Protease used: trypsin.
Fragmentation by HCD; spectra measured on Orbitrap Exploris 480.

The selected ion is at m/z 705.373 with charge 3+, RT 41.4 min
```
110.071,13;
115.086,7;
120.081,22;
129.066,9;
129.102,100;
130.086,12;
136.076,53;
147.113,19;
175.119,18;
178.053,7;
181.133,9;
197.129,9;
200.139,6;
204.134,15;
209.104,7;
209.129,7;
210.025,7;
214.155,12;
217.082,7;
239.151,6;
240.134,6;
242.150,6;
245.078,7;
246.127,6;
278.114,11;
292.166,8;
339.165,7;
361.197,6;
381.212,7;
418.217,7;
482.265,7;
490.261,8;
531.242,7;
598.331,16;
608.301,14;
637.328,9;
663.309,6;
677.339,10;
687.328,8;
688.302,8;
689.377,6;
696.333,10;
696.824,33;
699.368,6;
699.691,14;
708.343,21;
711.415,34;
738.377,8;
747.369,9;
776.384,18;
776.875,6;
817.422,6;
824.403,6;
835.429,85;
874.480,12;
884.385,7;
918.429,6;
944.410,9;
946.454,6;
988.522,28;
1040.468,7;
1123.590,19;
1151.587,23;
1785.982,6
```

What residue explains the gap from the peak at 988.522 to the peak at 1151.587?
The residue matching the gap of 163.065 is tyrosine (Y), residue mass 163.063.

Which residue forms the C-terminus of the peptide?
Lysine, i.e. K.

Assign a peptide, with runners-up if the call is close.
{"VRDNLIYNYKPTFGGTAGK": "confident, 99%"}

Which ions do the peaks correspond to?
120.081 → b2-NH3^2+
129.066 → internal AG
129.102 → y1-H2O
130.086 → y1-NH3
136.076 → imm(Y)
147.113 → y1
204.134 → y2
239.151 → b2-NH3
278.114 → internal YN
292.166 → internal YK
418.217 → y9^2+
482.265 → y10^2+
490.261 → y6
598.331 → b5
637.328 → y7
699.368 → precursor-H2O^3+
699.691 → precursor-NH3^3+
711.415 → b6
738.377 → y8
817.422 → y9-H2O
835.429 → y9
874.480 → b7
988.522 → b8
1123.590 → a9
1151.587 → b9

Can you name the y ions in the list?
y1, y2, y6, y7, y8, y9 and y10.

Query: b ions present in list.
b5, b6, b7, b8 and b9.

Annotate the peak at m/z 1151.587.
m/z 1151.587 is labelled b9, which refers to the first 9 residues (VRDNLIYNY), charge 1+.

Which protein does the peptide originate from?
Uncharacterized protein (GLYMA_13G267900, A0A0R0GUI6, Glycine max), residues 148 to 166.